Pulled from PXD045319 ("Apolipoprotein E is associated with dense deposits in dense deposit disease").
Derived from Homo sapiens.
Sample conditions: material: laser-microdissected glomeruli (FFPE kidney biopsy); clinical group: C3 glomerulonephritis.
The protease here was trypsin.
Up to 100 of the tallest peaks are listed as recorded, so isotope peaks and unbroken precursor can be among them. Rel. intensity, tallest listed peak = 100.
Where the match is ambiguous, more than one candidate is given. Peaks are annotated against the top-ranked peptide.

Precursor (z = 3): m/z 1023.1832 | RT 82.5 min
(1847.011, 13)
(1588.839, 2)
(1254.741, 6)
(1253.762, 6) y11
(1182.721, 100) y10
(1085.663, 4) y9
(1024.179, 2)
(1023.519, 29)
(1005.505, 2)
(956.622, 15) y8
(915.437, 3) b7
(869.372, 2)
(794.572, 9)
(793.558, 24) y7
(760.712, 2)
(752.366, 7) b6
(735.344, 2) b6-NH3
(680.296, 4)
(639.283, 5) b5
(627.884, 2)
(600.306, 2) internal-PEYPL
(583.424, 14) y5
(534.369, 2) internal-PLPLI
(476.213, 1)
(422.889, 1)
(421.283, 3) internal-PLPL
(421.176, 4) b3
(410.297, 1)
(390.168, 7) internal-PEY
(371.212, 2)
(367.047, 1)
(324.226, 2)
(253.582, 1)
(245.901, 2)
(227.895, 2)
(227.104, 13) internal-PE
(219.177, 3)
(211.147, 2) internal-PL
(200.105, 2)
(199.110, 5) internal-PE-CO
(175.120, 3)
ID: YEQFALYGYATTADGYAPEYPLPLIIK (0.90)
PTMs: none; Molecular formula: C148H211N29O42; Mass error: +0.4 ppm; Share of listed intensity explained: 70%; Bonds covered: 10 of 26; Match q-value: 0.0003; Taxon: Homo sapiens; Observed mass: 3066.528 Da; Residues whose order the peaks leave open: Y1-Q3, F4-A5, G8-Y16, P21-L22, P23-K27